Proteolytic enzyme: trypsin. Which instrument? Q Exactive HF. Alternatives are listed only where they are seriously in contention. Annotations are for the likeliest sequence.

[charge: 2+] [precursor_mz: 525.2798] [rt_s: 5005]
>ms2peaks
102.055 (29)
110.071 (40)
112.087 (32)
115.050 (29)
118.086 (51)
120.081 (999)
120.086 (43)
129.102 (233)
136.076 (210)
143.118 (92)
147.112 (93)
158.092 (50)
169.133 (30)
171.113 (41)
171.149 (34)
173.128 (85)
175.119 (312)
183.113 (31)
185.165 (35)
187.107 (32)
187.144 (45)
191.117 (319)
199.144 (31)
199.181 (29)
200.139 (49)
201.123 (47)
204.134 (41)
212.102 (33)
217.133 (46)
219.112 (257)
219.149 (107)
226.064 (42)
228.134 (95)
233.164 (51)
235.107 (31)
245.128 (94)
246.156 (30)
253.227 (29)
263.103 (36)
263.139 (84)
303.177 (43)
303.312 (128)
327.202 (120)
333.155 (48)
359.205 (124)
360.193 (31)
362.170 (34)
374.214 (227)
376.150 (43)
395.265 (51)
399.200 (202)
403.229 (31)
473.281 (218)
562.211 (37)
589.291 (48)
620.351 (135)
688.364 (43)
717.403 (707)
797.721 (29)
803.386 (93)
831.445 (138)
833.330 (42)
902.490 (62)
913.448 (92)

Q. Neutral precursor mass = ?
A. 1048.545 Da, obtained as 2 × (m/z − 1.00728).

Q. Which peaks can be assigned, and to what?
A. y1+ at 175.119, y2+ at 246.156, y3+ at 303.177, y4+ at 374.214, y5+ at 473.281, y6+ at 620.351, y7+ at 717.403, y7++ at 359.205, y8+ at 831.445, y9+ at 902.490, b2+ at 219.112, b3+ at 333.155, y1-NH3+ at 158.092, a2+ at 191.117, VA-CO internal at 143.118, VA internal at 171.113, NP internal at 212.102, PF-CO internal at 217.133, VAG internal at 228.134, PF internal at 245.128, imm. R-NH3 at 112.087, imm. F at 120.081

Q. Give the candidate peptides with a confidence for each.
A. FANPFVAGAR (secure)